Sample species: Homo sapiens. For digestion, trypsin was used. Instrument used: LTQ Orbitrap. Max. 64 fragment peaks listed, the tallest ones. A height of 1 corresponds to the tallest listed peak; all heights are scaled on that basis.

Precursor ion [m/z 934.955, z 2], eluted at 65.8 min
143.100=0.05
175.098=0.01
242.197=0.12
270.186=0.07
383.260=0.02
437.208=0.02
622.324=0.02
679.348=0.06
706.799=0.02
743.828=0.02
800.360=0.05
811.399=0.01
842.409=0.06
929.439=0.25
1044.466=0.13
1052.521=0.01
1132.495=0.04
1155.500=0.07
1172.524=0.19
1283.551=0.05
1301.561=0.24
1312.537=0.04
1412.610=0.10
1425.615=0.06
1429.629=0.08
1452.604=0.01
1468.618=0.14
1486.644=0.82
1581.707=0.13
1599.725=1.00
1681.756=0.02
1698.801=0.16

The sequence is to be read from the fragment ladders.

Precursor (2+) at m/z 934.955: neutral mass 1867.895 Da.

y series, read from the C-terminus, beginning at water plus a proton (19.018):
y ion 437.208: +418.190 = a stretch that the mass alone does not identify
y ion 622.324: +185.116 = a gap that fits G + K (order open)
y ion 679.348: +57.024 = G
y ion 842.409: +163.061 = Y
y ion 929.439: +87.030 = S
y ion 1044.466: +115.027 = D
y ion 1172.524: +128.058 = Q
y ion 1301.561: +129.037 = E
y ion 1429.629: +128.068 = Q
y ion 1486.644: +57.015 = G
y ion 1599.725: +113.081 = L/I
y ion 1698.801: +99.076 = V
From: last y ion; to: whole peptide (MH+); difference: 170.10 = L/I with the terminal +57.02

So far the sequence reads (+57.02)-LVLGQEQDSYG{185.116}{418.190}, with masses in place of the unread parts. Leu and Ile weigh the same, so both are written L.

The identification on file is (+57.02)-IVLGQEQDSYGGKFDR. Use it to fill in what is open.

GK weighs 185.116, for the gap of 185.116.
FDR weighs 418.196, for the gap of 418.190.
The whole peptide comes to 1867.906 Da, against 1867.895 measured.

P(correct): 85%
What each peak is:
ion	m/z
y3	437.21
y5	622.32
y6	679.35
y7	842.41
y8	929.44
y9	1044.47
y10	1172.52
y11	1301.56
y12	1429.63
y13	1486.64
y13 2+	743.83
y14	1599.73
y14 2+	800.36
y15	1698.80
b3	383.26
y10-NH3	1155.50
y11-H2O	1283.55
y12-NH3	1412.61
y12-NH3 2+	706.80
y13-H2O	1468.62
y14-H2O	1581.71
y15-NH3	1681.76